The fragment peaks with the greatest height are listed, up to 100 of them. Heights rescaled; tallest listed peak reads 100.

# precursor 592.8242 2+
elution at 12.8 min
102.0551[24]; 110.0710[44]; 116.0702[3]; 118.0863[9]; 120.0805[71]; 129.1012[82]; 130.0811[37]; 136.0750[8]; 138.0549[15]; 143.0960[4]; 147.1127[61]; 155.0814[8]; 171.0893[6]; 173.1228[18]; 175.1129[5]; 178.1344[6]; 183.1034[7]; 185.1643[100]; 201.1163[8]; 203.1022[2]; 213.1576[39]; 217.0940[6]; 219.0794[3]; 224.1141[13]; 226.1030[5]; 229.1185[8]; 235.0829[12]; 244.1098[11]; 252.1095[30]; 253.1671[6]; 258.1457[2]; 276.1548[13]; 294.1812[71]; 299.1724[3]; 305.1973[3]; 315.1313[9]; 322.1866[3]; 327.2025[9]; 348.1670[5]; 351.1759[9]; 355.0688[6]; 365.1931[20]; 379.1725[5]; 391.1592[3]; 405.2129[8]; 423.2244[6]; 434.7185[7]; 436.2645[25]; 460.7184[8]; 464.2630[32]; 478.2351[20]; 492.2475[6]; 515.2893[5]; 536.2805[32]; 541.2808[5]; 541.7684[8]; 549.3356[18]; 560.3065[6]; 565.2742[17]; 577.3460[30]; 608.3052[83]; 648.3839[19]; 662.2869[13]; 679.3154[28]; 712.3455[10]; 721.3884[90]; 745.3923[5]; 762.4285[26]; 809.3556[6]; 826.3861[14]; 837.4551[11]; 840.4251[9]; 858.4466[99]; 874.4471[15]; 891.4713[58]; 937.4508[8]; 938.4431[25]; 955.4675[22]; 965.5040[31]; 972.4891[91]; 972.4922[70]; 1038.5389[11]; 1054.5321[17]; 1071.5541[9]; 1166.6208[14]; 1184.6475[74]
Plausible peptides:
  LVNHLANEFK, probability 0.99
Elemental formula: C54H85N15O15; Error: -0.9 ppm; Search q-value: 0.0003; Neutral mass: 1183.634 Da
Annotated peaks:
147.1127: y(1)
294.1812: y(2)
423.2244: y(3)
608.3052: y(5)
721.3884: y(6)
858.4466: y(7)
972.4891: y(8)
1071.5541: y(9)
536.2805: y(9)++
213.1576: b(2)
327.2025: b(3)
464.2630: b(4)
577.3460: b(5)
648.3839: b(6)
762.4285: b(7)
891.4713: b(8)
1038.5389: b(9)
129.1012: y(1)-H2O
405.2129: y(3)-H2O
955.4675: y(8)-NH3
478.2351: y(8)-NH3++
1054.5321: y(9)-NH3
745.3923: b(7)-NH3
874.4471: b(8)-NH3
185.1643: a(2)
436.2645: a(4)
1184.6475: prec
224.1141: int(NH-CO)
252.1095: int(NH)
299.1724: int(LAN)
315.1313: int(ANE)
322.1866: int(HLA)
351.1759: int(VNH)
365.1931: int(NHL)
391.1592: int(NEF)
102.0551: Imm-E
110.0710: Imm-H
120.0805: Imm-F

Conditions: Digestion enzyme: trypsin.